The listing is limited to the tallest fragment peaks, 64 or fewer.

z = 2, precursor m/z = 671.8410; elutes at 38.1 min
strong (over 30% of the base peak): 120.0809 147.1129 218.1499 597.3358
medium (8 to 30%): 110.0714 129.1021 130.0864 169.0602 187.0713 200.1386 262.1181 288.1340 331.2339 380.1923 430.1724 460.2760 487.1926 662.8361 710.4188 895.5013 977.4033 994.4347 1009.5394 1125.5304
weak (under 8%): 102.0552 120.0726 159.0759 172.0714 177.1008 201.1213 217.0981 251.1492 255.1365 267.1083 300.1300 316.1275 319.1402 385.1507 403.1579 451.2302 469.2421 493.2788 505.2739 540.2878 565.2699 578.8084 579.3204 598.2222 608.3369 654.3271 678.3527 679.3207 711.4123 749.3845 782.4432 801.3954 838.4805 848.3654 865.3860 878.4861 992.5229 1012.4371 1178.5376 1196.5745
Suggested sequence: EGFNGQLHEIAK
Estimated confidence: 0.99
Modifications: none | Formula: C59H91N17O19 | Share of listed intensity explained: 85% | Bonds covered: 10 of 11 | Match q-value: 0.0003 | Neutral mass: 1341.667 Da
Fragment annotation: 120.0809: F immonium, 218.1499: y(2)+, 147.1129: y(1)+, 597.3358: y(5)+, 129.1021: y(1)-H2O+, 895.5013: y(8)+, 710.4188: y(6)+, 187.0713: b(2)+, 130.0864: y(1)-NH3+, 1009.5394: y(9)+, 331.2339: y(3)+, 460.2760: y(4)+, 487.1926: b(5)-H2O+, 380.1923: internal LHE, 662.8361: p-H2O++, 110.0714: H immonium, 169.0602: b(2)-H2O+, 994.4347: b(9)-H2O+, 200.1386: y(2)-H2O+, 430.1724: b(4)-H2O+, 1125.5304: b(10)+, 262.1181: internal FN, 1196.5745: b(11)+, 578.8084: y(10)++, 992.5229: y(9)-NH3+, 267.1083: internal HE, 102.0552: a(1)+, 451.2302: internal HEIA, 201.1213: y(2)-NH3+, 251.1492: internal LH, 579.3204: y(5)-H2O+, 319.1402: internal GFN, 493.2788: internal LHEI, 505.2739: y(9)++, 838.4805: y(7)+, 316.1275: b(3)-H2O+, 159.0759: a(2)+, 300.1300: internal NGQ, 172.0714: internal NG

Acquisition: Taxonomy: Bacillus amyloliquefaciens. Sample details: strain: Ba168 (CGMCC 6462); material: culture supernatant proteins; medium: inorganic nitrogen medium (glucose, ammonium sulfate); time: 72 h; extract: ammonium sulfate precipitate, tryptic digest. Digestion of the proteins employed trypsin. Acquisition instrument: Q Exactive.